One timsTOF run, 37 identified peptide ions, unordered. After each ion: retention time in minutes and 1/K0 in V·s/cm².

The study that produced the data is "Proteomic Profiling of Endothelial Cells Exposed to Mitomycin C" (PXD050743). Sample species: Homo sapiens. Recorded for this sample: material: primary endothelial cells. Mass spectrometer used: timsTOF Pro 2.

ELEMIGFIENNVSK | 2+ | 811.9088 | 53.9 min | 1.047
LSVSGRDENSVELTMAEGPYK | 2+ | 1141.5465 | 32.0 min | 1.213
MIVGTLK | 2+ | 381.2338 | 20.4 min | 0.732
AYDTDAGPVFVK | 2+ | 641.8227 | 25.8 min | 0.925
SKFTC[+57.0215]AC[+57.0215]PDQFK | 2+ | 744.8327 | 15.1 min | 0.981
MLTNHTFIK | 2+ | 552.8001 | 18.6 min | 0.894
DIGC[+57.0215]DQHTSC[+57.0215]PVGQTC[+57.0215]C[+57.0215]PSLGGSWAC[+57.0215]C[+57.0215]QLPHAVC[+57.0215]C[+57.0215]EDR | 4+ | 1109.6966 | 37.2 min | 0.978
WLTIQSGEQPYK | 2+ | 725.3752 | 31.7 min | 0.993
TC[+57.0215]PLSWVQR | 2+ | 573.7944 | 31.6 min | 0.882
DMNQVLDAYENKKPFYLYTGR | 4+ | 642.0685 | 47.8 min | 0.879
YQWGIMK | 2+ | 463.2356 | 29.6 min | 0.799
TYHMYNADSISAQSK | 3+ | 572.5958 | 16.1 min | 0.840
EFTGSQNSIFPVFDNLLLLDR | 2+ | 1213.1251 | 63.4 min | 1.279
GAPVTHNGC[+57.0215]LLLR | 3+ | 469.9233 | 21.5 min | 0.764
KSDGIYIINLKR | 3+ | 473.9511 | 27.3 min | 0.799
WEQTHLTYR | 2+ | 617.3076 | 15.2 min | 0.905
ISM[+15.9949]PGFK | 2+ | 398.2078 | 24.4 min | 0.745
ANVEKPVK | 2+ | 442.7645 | 6.1 min | 0.776
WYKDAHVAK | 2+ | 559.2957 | 8.1 min | 0.896
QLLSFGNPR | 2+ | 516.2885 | 30.0 min | 0.859
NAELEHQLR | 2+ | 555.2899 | 10.0 min | 0.888
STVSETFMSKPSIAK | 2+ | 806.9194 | 24.0 min | 1.067
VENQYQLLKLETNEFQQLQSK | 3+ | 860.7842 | 48.1 min | 0.973
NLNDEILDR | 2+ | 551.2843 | 23.9 min | 0.859
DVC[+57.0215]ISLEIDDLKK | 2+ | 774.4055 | 40.4 min | 1.066
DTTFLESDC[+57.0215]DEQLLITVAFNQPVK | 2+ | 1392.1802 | 60.7 min | 1.372
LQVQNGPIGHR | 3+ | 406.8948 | 12.3 min | 0.693
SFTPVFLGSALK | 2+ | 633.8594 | 51.6 min | 0.925
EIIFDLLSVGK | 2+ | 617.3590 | 59.9 min | 0.933
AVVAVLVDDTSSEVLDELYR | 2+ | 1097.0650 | 61.1 min | 1.226
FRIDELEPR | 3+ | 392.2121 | 29.8 min | 0.722
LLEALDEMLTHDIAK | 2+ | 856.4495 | 56.6 min | 1.137
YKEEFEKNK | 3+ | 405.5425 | 6.4 min | 0.726
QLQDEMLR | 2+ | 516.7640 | 19.1 min | 0.870
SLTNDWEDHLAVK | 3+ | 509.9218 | 31.8 min | 0.788
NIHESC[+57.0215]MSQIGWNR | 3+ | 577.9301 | 22.3 min | 0.839
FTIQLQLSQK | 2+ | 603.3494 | 40.2 min | 0.922